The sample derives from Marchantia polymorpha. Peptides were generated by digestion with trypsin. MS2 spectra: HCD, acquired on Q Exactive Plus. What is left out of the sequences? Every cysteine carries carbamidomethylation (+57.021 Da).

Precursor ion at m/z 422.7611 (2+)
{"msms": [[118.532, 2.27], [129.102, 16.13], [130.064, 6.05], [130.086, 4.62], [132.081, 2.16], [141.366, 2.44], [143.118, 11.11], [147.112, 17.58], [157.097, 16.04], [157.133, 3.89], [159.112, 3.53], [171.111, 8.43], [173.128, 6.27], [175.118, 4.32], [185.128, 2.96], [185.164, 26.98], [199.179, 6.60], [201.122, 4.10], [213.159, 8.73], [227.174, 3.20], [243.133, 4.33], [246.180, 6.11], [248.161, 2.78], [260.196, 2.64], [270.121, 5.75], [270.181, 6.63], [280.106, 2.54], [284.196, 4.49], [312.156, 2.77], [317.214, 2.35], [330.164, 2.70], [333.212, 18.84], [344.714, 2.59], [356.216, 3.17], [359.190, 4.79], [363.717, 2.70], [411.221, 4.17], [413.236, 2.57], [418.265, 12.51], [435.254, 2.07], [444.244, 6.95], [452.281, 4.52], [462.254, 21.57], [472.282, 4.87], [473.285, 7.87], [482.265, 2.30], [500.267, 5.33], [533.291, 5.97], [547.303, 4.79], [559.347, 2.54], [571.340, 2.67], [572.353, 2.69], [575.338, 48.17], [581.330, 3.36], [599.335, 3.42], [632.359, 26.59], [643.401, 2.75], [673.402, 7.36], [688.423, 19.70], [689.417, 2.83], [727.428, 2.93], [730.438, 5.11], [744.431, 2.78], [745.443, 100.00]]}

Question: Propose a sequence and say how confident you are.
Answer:
1. VGIIESVK (99%)

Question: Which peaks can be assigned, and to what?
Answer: 147.11 -> y1, 246.18 -> y2, 333.21 -> y3, 462.25 -> y4, 575.34 -> y5, 688.42 -> y6, 344.71 -> y6++, 745.44 -> y7, 157.10 -> b2, 270.18 -> b3, 599.34 -> b6, 130.09 -> y1-NH3, 444.24 -> y4-H2O, 727.43 -> y7-H2O, 581.33 -> b6-H2O, 129.10 -> a2, 571.34 -> a6, 143.12 -> internal-GI-CO, 171.11 -> internal-GI, 199.18 -> internal-II-CO, 227.17 -> internal-II, 243.13 -> internal-IE, 284.20 -> internal-GII, 312.16 -> internal-IES-H2O, 330.16 -> internal-IES, 356.22 -> internal-IIE, 413.24 -> internal-GIIE